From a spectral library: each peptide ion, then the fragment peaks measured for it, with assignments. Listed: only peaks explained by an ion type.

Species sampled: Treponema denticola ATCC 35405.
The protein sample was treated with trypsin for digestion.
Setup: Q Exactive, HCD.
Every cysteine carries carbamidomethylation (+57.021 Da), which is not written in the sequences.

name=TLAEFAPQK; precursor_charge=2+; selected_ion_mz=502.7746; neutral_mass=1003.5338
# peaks
(187.144,10000) <a2>; (129.102,8184) <y1-H2O>; (120.081,5278) <imm(F)>; (372.224,5181) <y3>; (147.113,4980) <y1>; (215.139,4180) <b2>; (226.119,3206) <internal-PQ>; (130.086,3188) <y1-NH3>;
(258.145,1370) <y2-NH3>; (201.087,957) <internal-AE>; (790.411,936) <y7>; (157.134,926) <internal-LA-CO>; (197.129,845) <b2-H2O>; (219.113,831) <internal-FA>; (348.155,785) <internal-AEF>; (191.118,742) <internal-FA-CO>;
(141.102,692) <internal-AP-CO>; (185.128,674) <internal-LA>; (198.124,631) <internal-PQ-CO>; (275.172,598) <y2>; (443.266,591) <y4>; (173.093,581) <internal-AE-CO>; (169.097,558) <internal-AP>; (257.162,437) <y2-H2O>
Probability correct: 99%